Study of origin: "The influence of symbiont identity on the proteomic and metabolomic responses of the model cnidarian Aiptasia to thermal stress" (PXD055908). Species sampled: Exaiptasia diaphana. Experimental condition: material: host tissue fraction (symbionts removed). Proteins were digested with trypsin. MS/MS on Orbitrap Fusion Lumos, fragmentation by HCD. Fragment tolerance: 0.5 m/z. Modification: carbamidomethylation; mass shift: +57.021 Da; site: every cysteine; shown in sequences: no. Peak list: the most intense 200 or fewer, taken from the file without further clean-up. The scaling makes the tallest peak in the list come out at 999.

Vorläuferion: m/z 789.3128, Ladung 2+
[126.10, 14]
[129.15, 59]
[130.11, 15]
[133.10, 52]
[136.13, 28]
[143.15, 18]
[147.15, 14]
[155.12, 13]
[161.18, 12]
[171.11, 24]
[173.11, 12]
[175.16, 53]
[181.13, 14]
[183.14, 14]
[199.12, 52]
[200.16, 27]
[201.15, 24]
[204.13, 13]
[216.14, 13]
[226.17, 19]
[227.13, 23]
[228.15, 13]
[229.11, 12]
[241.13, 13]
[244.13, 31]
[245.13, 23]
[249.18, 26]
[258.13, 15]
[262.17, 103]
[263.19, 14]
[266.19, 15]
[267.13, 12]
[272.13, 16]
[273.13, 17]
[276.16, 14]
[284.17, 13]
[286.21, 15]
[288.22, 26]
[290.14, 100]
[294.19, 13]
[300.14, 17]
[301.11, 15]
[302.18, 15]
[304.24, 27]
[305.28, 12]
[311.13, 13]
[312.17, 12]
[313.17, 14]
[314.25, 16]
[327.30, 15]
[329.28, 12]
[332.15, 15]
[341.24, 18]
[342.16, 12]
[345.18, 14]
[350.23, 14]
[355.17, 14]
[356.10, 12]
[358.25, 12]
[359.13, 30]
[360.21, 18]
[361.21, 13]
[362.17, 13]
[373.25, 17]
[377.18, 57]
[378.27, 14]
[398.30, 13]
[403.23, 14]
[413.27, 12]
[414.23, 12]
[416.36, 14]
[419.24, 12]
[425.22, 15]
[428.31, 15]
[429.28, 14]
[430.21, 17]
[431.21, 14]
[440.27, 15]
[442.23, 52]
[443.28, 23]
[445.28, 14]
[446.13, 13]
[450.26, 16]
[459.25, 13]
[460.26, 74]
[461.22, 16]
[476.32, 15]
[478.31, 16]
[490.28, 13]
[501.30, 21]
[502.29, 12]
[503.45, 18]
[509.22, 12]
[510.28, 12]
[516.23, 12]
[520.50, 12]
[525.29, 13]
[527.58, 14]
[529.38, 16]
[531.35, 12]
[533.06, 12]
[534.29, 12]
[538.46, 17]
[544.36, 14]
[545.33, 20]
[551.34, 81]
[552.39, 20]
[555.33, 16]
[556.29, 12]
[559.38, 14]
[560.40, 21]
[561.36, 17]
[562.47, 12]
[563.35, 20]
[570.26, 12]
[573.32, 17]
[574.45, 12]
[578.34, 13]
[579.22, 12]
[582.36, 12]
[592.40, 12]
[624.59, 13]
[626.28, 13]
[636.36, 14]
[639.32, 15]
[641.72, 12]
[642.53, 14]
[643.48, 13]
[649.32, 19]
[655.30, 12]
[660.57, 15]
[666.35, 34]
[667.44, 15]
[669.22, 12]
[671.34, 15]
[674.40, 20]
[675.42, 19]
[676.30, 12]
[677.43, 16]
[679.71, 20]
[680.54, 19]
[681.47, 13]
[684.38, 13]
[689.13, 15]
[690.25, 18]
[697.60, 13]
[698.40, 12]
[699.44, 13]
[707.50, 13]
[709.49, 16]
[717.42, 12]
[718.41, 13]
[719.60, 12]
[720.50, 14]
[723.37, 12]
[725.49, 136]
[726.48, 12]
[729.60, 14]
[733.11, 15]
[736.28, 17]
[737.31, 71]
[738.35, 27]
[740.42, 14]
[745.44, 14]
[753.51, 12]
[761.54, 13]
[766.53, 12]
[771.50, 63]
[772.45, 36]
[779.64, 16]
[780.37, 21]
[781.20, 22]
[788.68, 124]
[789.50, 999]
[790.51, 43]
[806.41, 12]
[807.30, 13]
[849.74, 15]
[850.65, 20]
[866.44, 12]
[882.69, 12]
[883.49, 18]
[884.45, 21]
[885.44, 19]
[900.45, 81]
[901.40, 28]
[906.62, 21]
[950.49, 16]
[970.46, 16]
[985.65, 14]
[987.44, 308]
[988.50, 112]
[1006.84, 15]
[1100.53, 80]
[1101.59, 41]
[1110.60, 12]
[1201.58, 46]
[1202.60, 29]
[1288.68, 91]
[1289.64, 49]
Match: CESTISYADCESR (prob. 0.99)
Error: -1.5 ppm; Share of listed intensity explained: 31%; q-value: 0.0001; Precursor neutral mass: 1576.611 Da
Explained peaks: a1 at 133.10, imm Y at 136.13, y1 at 175.16, y2-H2O at 244.13, y2 or a2 at 262.17, b2-H2O at 272.13, b2 at 290.14, b3-H2O at 359.13, y3-H2O at 373.25, b3 at 377.18, b3 M+1 at 378.27, a4 at 450.26, b4-H2O at 460.26, b4-H2O M+1 at 461.22, b4 at 478.31, y4 at 551.34, y4 M+1 at 552.39, a5 at 563.35, b5-H2O at 573.32, y5 at 666.35, y5 M+1 at 667.44, y6 at 737.31, y6 M+1 at 738.35, y7 at 900.45, y7 M+1 at 901.40, y8 at 987.44, y8 M+1 at 988.50, y9 at 1100.53, y9 M+1 at 1101.59, y10 at 1201.58, y10 M+1 at 1202.60, y11 at 1288.68, y11 M+1 at 1289.64